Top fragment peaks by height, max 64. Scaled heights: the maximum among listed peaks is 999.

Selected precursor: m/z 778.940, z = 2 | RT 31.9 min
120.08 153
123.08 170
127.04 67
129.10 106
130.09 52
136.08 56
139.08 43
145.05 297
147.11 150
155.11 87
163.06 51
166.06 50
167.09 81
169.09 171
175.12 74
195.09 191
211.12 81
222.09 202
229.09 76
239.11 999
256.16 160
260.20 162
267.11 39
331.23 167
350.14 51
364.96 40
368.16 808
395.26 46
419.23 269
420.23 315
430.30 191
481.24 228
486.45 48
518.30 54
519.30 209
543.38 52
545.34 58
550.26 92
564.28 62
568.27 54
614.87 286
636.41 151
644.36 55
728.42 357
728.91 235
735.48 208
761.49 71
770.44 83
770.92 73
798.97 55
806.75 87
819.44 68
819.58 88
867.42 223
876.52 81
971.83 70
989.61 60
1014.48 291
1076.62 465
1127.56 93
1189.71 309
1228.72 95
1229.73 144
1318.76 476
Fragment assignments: 147.11: y(1) +K, 260.20: y(2) +L, 331.23: y(3) +A, 430.30: y(4) +V, 543.38: y(5) +L, 761.49: y(7) +AF, 876.52: y(8) +D, 989.61: y(9) +L, 1076.62: y(10) +S, 1189.71: y(11) +L, 1318.76: y(12) +Q[+0.9840], 728.42: y(13)^2+ +H, 239.11: b(2) +TH, 368.16: b(3) +Q[+0.9840], 481.24: b(4) +L, 568.27: b(5) +S, 867.42: b(8) +LDA, 1014.48: b(9) +F, 1127.56: b(10) +L, 564.28: b(10)^2+, 129.10: y(1)-H2O, 130.09: y(1)-NH3, 350.14: b(3)-H2O, 550.26: b(5)-H2O, 211.12: a(2), 267.11: int HQ[+0.9840], 120.08: immonium F
Peptide: THQ[+0.9840]LSLDAFLVALK
Confidence: 99%
Lower-ranked matches: none found
Elemental formula: C72H117N17O21
Monoisotopic mass: 1555.8610 Da
Matched intensity: 57%
Cleavages seen: 13 of 13
From protein: PCI domain-containing protein 2 (PCID2, Q5JVF3)
Neutral mass: 1555.865 Da

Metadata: The biological material was derived from Homo sapiens. Sample conditions: run type: fraction series; strain: HEK293; material: cells; fraction: 17. Digestion protease: trypsin. The spectra were recorded with HCD fragmentation.